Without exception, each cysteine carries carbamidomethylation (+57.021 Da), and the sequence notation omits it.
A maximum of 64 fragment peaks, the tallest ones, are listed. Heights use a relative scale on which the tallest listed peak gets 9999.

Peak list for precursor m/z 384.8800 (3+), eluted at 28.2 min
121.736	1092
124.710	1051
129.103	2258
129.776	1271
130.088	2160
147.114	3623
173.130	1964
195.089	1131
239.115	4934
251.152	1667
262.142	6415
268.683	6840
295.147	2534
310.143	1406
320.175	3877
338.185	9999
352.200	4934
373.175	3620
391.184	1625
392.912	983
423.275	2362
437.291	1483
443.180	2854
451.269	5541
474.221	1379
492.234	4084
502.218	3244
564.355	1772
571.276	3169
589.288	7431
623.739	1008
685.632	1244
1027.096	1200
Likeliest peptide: VTHLLPTEDK
P(correct): 99%
Other contenders: -
Mods: none | Molecular formula: C51H85N13O17 | Mass error: -0.4 ppm | Explained intensity: 78% | Bonds covered: 7 of 9 | Source protein: LOW QUALITY PROTEIN: baculoviral IAP repeat-containing protein 6-like (LOC113492500, A0A7E5VBV7) | Protein's organism: Trichoplusia ni | Order not fixed by the main ion series: V1-H3
Ion assignments: 129.103 y1-H2O, 130.088 y1-NH3, 147.114 y1, 173.130 a2, 239.115 int. TH, 251.152 int. HL, 262.142 y2, 295.147 y5²⁺, 320.175 b3-H2O, 338.185 b3, 352.200 int. THL, 373.175 y3-H2O, 391.184 y3, 423.275 a4, 443.180 int. PTED, 451.269 b4, 474.221 y4-H2O, 492.234 y4, 564.355 b5, 571.276 y5-H2O, 589.288 y5

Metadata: The sample derives from Trichoplusia ni. The sample: strain: High Five cells; material: purified recombinant human UBR4/KCMF1/CALM1 complex with copurified insect proteins; extract: HisTrap affinity and size-exclusion purification. Peptides were produced with trypsin as the protease. Measured on Orbitrap Exploris 480 (HCD).